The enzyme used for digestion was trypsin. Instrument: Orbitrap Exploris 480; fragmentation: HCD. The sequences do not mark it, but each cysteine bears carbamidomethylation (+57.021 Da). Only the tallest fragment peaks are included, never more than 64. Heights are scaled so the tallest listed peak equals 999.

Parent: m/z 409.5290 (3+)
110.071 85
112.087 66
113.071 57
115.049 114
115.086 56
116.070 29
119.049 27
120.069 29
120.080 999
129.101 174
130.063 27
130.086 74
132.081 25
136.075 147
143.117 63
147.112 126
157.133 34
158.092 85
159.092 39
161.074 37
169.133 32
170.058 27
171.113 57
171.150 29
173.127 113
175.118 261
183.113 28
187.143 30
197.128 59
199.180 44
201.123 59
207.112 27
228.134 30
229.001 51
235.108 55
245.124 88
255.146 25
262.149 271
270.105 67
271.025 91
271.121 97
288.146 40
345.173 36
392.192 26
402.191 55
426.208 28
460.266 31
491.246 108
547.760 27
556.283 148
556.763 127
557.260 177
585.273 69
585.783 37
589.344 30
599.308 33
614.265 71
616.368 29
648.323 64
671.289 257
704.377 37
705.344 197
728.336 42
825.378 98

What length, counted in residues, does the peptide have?
It has 11 residues.

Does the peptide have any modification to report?
None to report.

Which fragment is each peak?
112.087  immonium R-NH3
115.049  b2
120.080  immonium F
158.092  y1-NH3
175.118  y1
207.112  int FS-CO
235.108  int FS
245.124  y2-NH3
262.149  y2
270.105  int PGD
288.146  int MR
392.192  y3-NH3
402.191  b4
426.208  int RPGD
491.246  y8++
547.760  y9-H2O++
556.283  y4
556.763  y9++
585.273  y10++
671.289  b7
728.336  y6
825.378  y7

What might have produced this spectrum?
{"GGMRPGDFFSR": "99%"}

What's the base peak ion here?
m/z 120.080 is due to immonium F, that is, the immonium ion of phenylalanine.

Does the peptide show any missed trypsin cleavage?
No.

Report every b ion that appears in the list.
b2, b4 and b7.